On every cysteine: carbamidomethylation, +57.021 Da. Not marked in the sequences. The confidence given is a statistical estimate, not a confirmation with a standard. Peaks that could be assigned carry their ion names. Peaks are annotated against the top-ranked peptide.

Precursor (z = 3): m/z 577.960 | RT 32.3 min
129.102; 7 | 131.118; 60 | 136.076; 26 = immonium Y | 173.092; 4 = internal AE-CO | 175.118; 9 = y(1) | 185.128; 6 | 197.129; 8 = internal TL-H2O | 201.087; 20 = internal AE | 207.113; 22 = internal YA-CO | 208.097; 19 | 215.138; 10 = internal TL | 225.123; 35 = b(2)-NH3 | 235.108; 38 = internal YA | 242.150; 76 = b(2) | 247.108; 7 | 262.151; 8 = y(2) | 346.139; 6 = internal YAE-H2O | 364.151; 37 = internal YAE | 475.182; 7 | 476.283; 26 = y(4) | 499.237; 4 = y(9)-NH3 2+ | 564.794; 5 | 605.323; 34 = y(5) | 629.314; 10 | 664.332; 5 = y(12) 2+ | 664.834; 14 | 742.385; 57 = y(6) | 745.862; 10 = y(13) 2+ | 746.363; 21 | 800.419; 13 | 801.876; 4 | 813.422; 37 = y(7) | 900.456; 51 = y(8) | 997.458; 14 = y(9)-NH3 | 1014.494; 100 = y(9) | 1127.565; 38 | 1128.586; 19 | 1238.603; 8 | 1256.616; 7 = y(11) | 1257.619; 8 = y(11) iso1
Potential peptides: {"LQYAEINSAHETLSR": "99%"}
PTMs: none | Elemental formula: C74H118N22O26 | Theoretical neutral mass: 1730.8588 Da | Share of listed intensity explained: 73% | Protein match: GTPase-activating protein GYP5 (SMACR_06265, A0A8S8ZK03) | Neutral mass: 1730.858 Da | Order not shown by the fragments: L1-Q2, E5-I6, T12-L13

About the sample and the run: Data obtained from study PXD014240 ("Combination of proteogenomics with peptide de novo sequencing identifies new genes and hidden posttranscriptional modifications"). Sample species: Sordaria macrospora. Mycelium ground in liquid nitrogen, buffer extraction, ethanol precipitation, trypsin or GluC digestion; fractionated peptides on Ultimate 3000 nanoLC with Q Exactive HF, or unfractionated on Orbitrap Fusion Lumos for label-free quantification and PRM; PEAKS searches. The sample: strain: R19027 (wild type); genotype: wild type; genome: PRJNA391581; material: mycelium; time: 7 days; medium: BMM liquid medium; method: trypsin digestion, pH 8. The digesting enzyme was trypsin.